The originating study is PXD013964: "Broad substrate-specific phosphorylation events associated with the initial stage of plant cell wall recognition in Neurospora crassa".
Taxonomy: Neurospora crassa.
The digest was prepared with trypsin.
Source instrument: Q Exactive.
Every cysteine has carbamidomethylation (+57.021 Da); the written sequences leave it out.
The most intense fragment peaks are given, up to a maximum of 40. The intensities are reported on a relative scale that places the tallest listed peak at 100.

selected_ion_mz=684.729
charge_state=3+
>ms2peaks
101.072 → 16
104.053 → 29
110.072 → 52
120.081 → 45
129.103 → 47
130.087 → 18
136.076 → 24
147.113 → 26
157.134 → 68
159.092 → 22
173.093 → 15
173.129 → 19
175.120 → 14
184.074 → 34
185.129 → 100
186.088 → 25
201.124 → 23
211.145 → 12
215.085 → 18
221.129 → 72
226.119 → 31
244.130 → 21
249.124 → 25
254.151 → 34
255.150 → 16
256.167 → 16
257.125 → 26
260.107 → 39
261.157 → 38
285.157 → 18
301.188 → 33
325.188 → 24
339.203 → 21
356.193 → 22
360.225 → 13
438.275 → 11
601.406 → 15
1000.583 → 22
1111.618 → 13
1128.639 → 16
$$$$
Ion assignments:
101.072  Imm-Q
129.103  y1-H2O
130.087  y1-NH3
147.113  y1
157.134  a2
185.129  b2
244.130  y2-NH3
256.167  b3
257.125  ANA internal
261.157  y2
285.157  VAN internal
339.203  b4-H2O
356.193  VANA internal
360.225  y3
438.275  b5-H2O
601.406  y5
1000.583  y9
1111.618  y10-NH3
1128.639  y10
Call: LAATVVANAIQANVDKLVNK - high
Calculated mass: 2051.1739 Da | Intensity explained: 47% | Protein's organism: Neurospora crassa | Order not fixed by the main ion series: L1-A2, T4-I10, A12-D15, K16-L17